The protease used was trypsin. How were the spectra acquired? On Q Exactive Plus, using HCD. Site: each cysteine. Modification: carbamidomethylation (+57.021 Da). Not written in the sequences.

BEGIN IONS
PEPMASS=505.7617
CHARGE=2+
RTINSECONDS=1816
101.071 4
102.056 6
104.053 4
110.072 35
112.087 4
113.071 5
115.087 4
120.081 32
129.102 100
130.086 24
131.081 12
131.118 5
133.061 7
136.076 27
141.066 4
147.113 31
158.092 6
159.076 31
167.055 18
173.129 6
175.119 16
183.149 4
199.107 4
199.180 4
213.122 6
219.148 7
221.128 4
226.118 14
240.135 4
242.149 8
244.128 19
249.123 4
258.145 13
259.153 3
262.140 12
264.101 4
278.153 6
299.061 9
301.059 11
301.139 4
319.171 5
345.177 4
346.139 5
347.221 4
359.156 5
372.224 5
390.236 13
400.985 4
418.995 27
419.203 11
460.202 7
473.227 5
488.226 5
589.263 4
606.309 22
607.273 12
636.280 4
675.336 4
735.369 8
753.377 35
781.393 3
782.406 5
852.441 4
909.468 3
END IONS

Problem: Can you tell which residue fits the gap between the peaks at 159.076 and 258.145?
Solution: Between the peaks lies a gap of 99.069, matching valine (V), for which the residue mass is 99.068.

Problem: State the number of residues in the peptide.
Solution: A total of 9 residues.

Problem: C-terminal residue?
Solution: K = lysine.

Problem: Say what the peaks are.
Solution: 147.113 y_1, 262.140 y_2, 390.236 y_3, 606.309 y_5, 753.377 y_6, 852.441 y_7, 909.468 y_8, 159.076 b_2, 258.145 b_3, 129.102 y_1-H2O, 130.086 y_1-NH3, 244.128 y_2-H2O, 372.224 y_3-H2O, 735.369 y_6-H2O, 141.066 b_2-H2O, 240.135 b_3-H2O, 131.081 a_2, 345.177 internal-TDK, 359.156 internal-DKD, 460.202 internal-TDKD, 120.081 F immonium

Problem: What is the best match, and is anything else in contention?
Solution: TGVFTDKDK
How sure: 99%

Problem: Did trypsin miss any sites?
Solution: 1 altogether: after K7.

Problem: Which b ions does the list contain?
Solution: b2 and b3.

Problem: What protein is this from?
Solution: Glyceraldehyde-3-phosphate dehydrogenase GAPC2, cytosolic (GAPC2, Q9FX54), residues 103 to 111; the same sequence is also encoded elsewhere (other genes: 5).

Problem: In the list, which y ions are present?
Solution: y1, y2, y3, y5, y6, y7 and y8.